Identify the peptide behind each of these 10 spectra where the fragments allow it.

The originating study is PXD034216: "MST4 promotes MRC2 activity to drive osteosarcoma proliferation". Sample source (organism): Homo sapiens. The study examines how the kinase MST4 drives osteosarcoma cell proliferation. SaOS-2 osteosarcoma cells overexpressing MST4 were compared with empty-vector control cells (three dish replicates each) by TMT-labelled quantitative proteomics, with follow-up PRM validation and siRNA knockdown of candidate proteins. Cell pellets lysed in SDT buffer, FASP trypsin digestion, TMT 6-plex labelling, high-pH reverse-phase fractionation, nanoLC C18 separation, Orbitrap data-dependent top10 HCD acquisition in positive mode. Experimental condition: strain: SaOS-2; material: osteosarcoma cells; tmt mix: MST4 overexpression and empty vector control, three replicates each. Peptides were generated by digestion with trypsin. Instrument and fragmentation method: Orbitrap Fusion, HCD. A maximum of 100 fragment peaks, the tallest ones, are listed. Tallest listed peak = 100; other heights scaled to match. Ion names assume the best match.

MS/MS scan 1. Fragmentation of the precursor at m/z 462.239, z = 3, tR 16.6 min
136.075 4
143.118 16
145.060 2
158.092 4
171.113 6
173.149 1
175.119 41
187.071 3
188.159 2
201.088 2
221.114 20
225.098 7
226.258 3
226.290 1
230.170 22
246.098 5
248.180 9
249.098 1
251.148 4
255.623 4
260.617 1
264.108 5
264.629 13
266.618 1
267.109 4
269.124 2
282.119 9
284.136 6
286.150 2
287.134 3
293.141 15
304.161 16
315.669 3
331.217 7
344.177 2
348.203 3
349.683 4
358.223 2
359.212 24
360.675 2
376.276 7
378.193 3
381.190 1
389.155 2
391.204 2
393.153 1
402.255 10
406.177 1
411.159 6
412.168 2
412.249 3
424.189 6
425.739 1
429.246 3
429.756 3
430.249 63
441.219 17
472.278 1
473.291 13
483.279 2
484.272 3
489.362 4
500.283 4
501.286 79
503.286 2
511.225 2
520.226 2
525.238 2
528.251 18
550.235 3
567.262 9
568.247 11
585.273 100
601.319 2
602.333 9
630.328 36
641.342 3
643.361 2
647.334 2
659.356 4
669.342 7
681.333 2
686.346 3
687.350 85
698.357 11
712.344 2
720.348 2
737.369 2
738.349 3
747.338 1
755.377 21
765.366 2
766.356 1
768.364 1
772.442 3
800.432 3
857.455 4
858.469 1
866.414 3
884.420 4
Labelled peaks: no ion series assigned
Leading candidate: unidentified
Measured neutral mass: 1383.695 Da

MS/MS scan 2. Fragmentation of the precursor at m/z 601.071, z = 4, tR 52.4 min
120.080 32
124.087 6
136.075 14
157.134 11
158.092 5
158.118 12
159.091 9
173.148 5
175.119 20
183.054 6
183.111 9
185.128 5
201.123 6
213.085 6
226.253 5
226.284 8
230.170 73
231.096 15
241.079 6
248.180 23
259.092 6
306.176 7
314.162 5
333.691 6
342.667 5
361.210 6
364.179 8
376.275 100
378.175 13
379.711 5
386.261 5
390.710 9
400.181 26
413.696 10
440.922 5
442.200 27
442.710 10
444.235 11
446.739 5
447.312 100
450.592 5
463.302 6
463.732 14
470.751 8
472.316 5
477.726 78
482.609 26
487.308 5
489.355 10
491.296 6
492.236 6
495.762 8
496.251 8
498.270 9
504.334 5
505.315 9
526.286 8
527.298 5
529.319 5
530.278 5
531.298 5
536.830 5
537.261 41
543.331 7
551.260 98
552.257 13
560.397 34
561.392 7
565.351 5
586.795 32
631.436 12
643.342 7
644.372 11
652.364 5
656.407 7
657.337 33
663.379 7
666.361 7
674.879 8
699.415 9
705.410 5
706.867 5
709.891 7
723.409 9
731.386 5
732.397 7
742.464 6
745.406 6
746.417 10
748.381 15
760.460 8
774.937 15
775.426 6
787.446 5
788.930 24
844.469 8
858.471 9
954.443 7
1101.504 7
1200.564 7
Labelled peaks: y1-17 (158.092); y1 (175.119); cleaved tag (230.170); b3^2+ (314.162); b4^2+ (342.667); b1 (361.210); b5^2+ (400.181); b7^2+ (492.236); b2 (498.270); y9^2+ (644.372); y10^2+ (709.891); y11^2+ (745.406)
Leading candidate: [TMT6plex]-MHEGDLAMALVLDEK[TMT6plex]DR
ID confidence: likely, 80%
Runners-up: -
Measured neutral mass: 2400.255 Da

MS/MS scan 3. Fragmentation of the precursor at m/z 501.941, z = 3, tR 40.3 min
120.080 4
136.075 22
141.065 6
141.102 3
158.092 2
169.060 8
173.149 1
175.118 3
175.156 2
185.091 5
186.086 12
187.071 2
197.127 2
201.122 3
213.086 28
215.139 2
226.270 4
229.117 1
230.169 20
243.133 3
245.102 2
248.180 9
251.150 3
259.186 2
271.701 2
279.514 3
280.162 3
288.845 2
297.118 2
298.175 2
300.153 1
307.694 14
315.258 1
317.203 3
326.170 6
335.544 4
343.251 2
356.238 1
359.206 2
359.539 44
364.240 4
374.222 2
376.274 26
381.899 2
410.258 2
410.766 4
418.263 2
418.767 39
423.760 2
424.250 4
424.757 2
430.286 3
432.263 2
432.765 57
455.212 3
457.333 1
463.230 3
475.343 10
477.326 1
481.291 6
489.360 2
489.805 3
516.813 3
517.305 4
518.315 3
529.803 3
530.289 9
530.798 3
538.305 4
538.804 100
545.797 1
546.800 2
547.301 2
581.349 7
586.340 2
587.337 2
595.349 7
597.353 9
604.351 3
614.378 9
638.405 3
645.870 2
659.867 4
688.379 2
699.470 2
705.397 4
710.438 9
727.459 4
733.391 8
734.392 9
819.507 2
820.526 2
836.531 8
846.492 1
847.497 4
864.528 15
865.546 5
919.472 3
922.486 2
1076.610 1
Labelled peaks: no ion series assigned
Leading candidate: unknown
Measured neutral mass: 1502.801 Da

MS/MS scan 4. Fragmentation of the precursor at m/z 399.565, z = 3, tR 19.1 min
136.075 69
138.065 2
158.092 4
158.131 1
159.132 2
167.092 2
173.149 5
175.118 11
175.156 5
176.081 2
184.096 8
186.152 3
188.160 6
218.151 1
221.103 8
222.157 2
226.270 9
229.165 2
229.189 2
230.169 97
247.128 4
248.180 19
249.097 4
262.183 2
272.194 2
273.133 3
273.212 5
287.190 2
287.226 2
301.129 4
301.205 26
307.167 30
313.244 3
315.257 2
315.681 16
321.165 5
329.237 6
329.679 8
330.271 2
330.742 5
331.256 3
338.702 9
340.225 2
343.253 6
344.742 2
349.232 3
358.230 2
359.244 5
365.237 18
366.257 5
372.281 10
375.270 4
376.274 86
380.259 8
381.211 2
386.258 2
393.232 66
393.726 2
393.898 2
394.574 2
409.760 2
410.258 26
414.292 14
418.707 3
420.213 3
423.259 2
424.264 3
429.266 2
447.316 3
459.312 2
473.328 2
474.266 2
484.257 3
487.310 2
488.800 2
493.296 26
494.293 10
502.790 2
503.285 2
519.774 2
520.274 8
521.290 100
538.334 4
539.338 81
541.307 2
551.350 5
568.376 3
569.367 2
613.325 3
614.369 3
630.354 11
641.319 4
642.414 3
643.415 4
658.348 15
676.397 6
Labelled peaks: no ion series assigned
Leading candidate: no confident match
Measured neutral mass: 1195.673 Da

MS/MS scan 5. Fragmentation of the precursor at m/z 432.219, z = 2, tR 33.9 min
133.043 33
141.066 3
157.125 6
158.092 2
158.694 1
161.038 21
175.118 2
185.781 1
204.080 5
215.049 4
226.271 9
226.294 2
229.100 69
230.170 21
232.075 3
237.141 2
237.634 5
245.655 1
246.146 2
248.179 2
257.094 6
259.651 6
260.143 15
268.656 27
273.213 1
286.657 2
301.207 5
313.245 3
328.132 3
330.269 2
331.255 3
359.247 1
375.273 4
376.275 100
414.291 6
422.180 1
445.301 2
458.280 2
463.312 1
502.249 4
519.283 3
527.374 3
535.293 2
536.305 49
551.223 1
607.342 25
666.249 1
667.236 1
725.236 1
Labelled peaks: no ion series assigned
Leading candidate: none found
Measured neutral mass: 862.423 Da

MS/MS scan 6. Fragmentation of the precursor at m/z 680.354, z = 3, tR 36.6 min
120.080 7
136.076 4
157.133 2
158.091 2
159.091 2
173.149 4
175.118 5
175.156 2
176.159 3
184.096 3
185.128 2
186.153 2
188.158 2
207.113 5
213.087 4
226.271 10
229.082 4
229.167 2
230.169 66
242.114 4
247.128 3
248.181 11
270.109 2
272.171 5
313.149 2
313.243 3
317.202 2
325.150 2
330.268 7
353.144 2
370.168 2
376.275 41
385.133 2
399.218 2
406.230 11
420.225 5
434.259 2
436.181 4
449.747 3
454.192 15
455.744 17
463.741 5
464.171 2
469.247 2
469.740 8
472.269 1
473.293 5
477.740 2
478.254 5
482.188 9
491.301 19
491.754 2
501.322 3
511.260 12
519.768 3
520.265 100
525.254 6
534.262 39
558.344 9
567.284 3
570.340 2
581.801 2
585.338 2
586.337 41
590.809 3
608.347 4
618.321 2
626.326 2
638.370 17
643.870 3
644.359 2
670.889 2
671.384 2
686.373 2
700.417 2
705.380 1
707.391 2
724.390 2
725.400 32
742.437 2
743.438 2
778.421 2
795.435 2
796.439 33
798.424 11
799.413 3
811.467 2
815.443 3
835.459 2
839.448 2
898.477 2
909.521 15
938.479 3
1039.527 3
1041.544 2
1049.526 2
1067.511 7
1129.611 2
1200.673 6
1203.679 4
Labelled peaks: no ion series assigned
Leading candidate: no peptide assigned
Measured neutral mass: 2038.040 Da

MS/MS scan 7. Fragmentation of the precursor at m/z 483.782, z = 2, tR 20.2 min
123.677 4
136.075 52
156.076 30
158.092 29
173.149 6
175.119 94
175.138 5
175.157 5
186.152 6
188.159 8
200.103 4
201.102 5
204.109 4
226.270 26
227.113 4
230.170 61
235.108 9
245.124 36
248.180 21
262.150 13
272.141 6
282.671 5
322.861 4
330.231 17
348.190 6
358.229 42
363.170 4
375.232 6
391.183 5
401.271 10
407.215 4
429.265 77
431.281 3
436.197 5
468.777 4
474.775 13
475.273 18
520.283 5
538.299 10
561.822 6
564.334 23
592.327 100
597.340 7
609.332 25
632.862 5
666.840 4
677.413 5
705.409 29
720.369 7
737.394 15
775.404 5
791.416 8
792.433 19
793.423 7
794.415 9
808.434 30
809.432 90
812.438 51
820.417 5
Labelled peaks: no ion series assigned
Leading candidate: unassigned
Measured neutral mass: 965.549 Da

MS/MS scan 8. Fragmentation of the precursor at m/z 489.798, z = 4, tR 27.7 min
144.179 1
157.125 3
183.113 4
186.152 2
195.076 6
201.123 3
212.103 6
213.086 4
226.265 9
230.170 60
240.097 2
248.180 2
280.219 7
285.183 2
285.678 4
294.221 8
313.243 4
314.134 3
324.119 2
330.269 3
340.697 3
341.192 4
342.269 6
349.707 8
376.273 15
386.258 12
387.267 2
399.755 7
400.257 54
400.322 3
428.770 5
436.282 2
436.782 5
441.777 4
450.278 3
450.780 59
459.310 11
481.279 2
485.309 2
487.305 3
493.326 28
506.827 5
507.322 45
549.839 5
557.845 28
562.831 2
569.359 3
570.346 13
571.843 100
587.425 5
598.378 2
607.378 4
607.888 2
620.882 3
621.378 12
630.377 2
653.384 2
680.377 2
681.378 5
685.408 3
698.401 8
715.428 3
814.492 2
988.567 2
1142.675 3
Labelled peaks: no ion series assigned
Leading candidate: none found
Measured neutral mass: 1955.163 Da

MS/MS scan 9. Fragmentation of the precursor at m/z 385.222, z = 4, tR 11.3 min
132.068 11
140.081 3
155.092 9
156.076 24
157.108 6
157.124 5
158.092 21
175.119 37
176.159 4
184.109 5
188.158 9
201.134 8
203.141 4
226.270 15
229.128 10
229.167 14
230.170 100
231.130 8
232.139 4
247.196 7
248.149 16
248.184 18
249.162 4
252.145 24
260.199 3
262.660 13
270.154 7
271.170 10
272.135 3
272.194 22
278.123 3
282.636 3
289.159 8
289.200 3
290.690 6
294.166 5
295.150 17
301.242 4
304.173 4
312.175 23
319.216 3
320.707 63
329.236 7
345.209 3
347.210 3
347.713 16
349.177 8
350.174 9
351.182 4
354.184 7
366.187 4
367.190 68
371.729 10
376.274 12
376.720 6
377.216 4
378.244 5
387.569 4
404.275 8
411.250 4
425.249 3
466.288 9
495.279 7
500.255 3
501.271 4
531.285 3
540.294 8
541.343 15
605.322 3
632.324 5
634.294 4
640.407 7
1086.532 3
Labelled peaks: no ion series assigned
Leading candidate: not identified
Measured neutral mass: 1536.859 Da

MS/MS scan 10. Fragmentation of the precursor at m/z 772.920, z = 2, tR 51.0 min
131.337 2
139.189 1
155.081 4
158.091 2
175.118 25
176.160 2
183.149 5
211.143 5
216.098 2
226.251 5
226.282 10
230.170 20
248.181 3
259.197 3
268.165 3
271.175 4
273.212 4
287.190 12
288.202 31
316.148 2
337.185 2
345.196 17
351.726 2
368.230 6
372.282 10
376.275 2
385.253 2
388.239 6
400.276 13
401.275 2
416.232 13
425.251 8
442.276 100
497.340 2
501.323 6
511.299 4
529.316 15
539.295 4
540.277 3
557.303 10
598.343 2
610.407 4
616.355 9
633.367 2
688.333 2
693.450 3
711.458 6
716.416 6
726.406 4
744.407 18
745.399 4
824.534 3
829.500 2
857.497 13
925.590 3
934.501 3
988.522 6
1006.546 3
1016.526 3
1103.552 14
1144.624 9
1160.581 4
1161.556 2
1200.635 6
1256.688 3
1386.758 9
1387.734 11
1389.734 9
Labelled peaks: no ion series assigned
Leading candidate: none found
Measured neutral mass: 1543.825 Da